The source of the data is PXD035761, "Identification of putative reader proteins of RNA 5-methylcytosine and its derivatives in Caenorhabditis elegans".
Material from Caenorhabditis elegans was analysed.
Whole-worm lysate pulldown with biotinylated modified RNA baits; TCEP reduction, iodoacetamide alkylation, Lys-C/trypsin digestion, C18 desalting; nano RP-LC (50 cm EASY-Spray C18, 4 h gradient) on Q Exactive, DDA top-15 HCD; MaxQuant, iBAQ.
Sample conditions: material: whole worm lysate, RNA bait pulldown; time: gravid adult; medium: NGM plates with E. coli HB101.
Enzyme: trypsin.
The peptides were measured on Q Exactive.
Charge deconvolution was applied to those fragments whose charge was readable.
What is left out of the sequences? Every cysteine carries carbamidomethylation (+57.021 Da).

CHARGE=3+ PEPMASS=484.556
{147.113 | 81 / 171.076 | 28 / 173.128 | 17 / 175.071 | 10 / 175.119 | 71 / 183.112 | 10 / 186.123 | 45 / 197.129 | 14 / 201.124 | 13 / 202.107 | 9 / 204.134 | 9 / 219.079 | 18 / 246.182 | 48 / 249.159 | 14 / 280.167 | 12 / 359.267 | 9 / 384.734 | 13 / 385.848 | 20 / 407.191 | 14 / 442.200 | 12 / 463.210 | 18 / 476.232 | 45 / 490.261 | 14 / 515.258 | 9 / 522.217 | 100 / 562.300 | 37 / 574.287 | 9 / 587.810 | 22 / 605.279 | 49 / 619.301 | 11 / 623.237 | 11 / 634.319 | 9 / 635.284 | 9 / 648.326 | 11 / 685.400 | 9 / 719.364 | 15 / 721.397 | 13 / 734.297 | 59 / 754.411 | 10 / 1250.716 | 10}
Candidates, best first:
- KYDDPDLEDDVK - very strong
Mods: none
Molecular formula: C62H94N14O26
Theoretical neutral mass: 1450.6464 Da
Matched intensity: 42%
Cleavages seen: 7 of 11
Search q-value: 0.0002
Ions assigned:
{147.113 | 81 y1 / 171.076 | 28 n/a / 173.128 | 17 n/a / 175.071 | 10 n/a / 175.119 | 71 n/a / 183.112 | 10 n/a / 186.123 | 45 n/a / 197.129 | 14 n/a / 201.124 | 13 n/a / 202.107 | 9 n/a / 204.134 | 9 n/a / 219.079 | 18 n/a / 246.182 | 48 y2 / 249.159 | 14 n/a / 280.167 | 12 n/a / 359.267 | 9 n/a / 384.734 | 13 n/a / 385.848 | 20 n/a / 407.191 | 14 b3 / 442.200 | 12 n/a / 463.210 | 18 n/a / 476.232 | 45 y4 / 490.261 | 14 n/a / 515.258 | 9 n/a / 522.217 | 100 b4 / 562.300 | 37 n/a / 574.287 | 9 n/a / 587.810 | 22 n/a / 605.279 | 49 y5 / 619.301 | 11 n/a / 623.237 | 11 n/a / 634.319 | 9 n/a / 635.284 | 9 n/a / 648.326 | 11 n/a / 685.400 | 9 n/a / 719.364 | 15 n/a / 721.397 | 13 n/a / 734.297 | 59 b6 / 754.411 | 10 n/a / 1250.716 | 10 n/a}